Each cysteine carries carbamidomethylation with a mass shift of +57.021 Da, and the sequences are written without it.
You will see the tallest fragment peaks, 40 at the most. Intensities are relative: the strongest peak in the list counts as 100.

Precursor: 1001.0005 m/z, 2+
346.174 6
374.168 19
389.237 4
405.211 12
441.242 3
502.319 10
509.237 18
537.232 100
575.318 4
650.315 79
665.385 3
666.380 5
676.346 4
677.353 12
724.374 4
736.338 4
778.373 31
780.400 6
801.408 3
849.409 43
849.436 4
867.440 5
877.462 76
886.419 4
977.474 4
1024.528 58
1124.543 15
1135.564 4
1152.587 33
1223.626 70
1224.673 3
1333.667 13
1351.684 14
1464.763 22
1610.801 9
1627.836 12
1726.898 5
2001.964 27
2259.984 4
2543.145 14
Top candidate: [-17.0265]-QYVYLQAQFPDYLLEK
Confidence in the match: 99%
Molecular formula: C97H137N19O27
Theoretical neutral mass: 1999.9931 Da
Bond coverage: 11 of 15
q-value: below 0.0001
Fragment assignments:
346.174 6 a3
374.168 19 b3
389.237 4 y3
405.211 12 YLQ internal
441.242 3 LQAQ internal
502.319 10 y4
509.237 18 a4
537.232 100 b4
575.318 4 ?
650.315 79 b5
665.385 3 y5
666.380 5 ?
676.346 4 y11 2+
677.353 12 ?
724.374 4 y12-NH3 2+
736.338 4 ?
778.373 31 b6
780.400 6 ?
801.408 3 ?
849.409 43 b7
849.436 4 ?
867.440 5 ?
877.462 76 y7
886.419 4 ?
977.474 4 b8
1024.528 58 y8
1124.543 15 b9
1135.564 4 y9-NH3
1152.587 33 y9
1223.626 70 y10
1224.673 3 ?
1333.667 13 y11-H2O
1351.684 14 y11
1464.763 22 y12
1610.801 9 y13-NH3
1627.836 12 y13
1726.898 5 y14
2001.964 27 ?
2259.984 4 ?
2543.145 14 ?

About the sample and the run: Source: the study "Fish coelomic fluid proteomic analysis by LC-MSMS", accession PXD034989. The digestion used trypsin. The instrument in this experiment was timsTOF Pro.